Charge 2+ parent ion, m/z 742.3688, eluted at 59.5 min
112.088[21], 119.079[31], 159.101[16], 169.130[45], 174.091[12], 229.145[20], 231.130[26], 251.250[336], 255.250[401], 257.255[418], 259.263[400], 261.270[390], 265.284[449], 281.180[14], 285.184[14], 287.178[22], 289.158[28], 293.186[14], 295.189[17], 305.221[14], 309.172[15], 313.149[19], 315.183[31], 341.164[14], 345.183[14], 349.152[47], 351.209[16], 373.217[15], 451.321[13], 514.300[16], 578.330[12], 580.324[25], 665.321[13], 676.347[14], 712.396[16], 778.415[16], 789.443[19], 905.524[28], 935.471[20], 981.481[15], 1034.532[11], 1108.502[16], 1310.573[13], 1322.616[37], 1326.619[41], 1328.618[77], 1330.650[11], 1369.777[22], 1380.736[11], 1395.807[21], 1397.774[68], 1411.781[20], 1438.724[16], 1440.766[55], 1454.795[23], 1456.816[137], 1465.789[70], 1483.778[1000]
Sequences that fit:
#1 (tmtpro)-AEC(cam)LTQC(cam)AAR (0.90)
Mass error: -0.9 ppm
Cleavages seen: 3 of 9
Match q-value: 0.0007
Taxon: Cricetulus griseus
Order taken from the database: E2-C3, T5-R10
Peak assignments: 112.09 (Imm-R-NH3), 665.32 (b(3)), 778.42 (b(4)), 1108.50 (y(9))

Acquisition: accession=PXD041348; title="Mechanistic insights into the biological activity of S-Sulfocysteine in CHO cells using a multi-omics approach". The sample was sourced from Cricetulus griseus. Sample details: run type: fraction series; strain: CHO-K1 GS; material: cells; extract: tryptic peptides, high pH reversed-phase fraction; fraction: fraction 2. Protease used: trypsin. The measurements were made on timsTOF Pro.